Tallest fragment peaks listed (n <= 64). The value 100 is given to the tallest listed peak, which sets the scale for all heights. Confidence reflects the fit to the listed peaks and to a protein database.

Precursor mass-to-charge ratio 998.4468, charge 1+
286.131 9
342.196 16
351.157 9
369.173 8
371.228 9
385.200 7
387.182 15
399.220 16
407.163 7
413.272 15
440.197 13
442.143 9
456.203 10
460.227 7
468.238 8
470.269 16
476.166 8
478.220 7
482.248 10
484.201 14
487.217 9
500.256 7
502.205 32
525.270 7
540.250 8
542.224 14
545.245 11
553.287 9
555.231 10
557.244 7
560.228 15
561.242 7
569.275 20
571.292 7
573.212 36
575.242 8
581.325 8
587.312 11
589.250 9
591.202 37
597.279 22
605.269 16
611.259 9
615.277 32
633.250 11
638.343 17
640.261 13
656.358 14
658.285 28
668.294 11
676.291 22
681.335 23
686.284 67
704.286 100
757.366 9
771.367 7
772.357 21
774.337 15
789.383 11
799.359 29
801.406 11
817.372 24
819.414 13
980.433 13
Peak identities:
m/z 681.335: y6
m/z 591.202: b6
m/z 704.286: b7
m/z 817.372: b8
m/z 573.212: b6-H2O
m/z 686.284: b7-H2O
m/z 799.359: b8-H2O
m/z 676.291: a7
m/z 789.383: a8
m/z 980.433: parent-H2O
m/z 387.182: internal-TDGL
m/z 399.220: internal-DGLL
Best match: AMDTDGLLY
Est. probability: 0.99
Competing matches: none
Modified residues: none; Formula: C43H67N9O16S; Share of listed intensity explained: 38%; Bonds covered: 4 of 8; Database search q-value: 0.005; Protein match: Fibroblast growth factor 1 (FGF1, P05230); Position in protein: 81-89; Order taken from the database: A1-D3, T4-G6

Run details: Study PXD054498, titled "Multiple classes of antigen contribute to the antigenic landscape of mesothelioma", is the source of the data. Taxon: Homo sapiens. Pleural effusion cells lysed; HLA class I complexes immunoprecipitated with W6/32 on Protein A resin, eluted with 10% acetic acid, filtered through a 5 kDa cutoff; Evosep One Whisper 20 SPD, timsTOF Pro 2 DDA with iRT peptides. Sample details: material: pleural effusion cells; clinical group: epithelioid malignant pleural mesothelioma; extract: HLA class I peptides (W6/32 immunoprecipitation). Undigested sample; no protease applied. Instrument: Bruker Daltonics timsTOF series.